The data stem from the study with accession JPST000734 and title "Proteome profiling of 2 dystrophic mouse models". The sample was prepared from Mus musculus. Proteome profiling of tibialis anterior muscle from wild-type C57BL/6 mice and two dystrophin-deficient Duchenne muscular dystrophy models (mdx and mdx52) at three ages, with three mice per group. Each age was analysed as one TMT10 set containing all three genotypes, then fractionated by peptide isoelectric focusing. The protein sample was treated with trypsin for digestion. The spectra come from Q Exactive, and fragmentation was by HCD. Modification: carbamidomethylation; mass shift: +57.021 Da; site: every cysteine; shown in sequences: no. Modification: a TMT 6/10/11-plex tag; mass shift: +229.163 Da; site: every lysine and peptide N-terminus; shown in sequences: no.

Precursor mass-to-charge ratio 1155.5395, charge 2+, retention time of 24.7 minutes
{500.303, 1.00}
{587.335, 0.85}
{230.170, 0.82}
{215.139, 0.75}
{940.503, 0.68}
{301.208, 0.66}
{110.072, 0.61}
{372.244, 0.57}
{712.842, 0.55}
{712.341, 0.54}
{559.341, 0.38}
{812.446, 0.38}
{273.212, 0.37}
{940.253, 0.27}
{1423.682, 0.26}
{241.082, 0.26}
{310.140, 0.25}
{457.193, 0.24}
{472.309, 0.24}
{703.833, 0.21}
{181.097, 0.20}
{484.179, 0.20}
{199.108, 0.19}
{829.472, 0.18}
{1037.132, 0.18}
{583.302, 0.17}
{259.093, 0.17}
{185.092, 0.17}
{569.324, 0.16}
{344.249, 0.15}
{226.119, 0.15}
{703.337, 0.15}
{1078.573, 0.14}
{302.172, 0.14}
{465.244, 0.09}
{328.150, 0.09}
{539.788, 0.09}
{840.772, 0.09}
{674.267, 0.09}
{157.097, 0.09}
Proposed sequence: AAQSPQQHSSGDPTEEESPV, 0.90
Mods: only the fixed ones | Molecular formula: C92[13C]4H149N26[15N]O39 | Monoisotopic mass: 2309.0611 Da | Precursor error: +1.5 ppm | Matched intensity: 88% | Bonds covered: 9 of 19 | Protein: Monocarboxylate transporter 1 (Slc16a1, P53986) | Order taken from the database: P5-Q6, H8-D12, P13-E17, P19-V20
Interpreted peaks:
{500.303, 1.00} (b3)
{587.335, 0.85} (b4)
{230.170, 0.82} (intact tag)
{215.139, 0.75} (y2)
{940.503, 0.68} (b7)
{301.208, 0.66} (b1)
{110.072, 0.61} (immonium H)
{372.244, 0.57} (b2)
{712.842, 0.55} (b12^2+i)
{712.341, 0.54} (b12^2)
{559.341, 0.38} (a4)
{812.446, 0.38} (b6)
{273.212, 0.37} (a1)
{940.253, 0.27} (?)
{1423.682, 0.26} (b12)
{241.082, 0.26} (internal EE-18)
{310.140, 0.25} (internal PTE-18)
{457.193, 0.24} (internal PTEE)
{472.309, 0.24} (a3)
{703.833, 0.21} (b12-17^2)
{181.097, 0.20} (internal PT-18)
{484.179, 0.20} (?)
{199.108, 0.19} (internal PT)
{829.472, 0.18} (?)
{1037.132, 0.18} (?)
{583.302, 0.17} (?)
{259.093, 0.17} (internal EE)
{185.092, 0.17} (internal SP)
{569.324, 0.16} (b4-18)
{344.249, 0.15} (a2)
{226.119, 0.15} (internal PQ)
{703.337, 0.15} (b12-18^2)
{1078.573, 0.14} (?)
{302.172, 0.14} (y3)
{465.244, 0.09} (?)
{328.150, 0.09} (internal PTE)
{539.788, 0.09} (?)
{840.772, 0.09} (?)
{674.267, 0.09} (?)
{157.097, 0.09} (internal SP-28)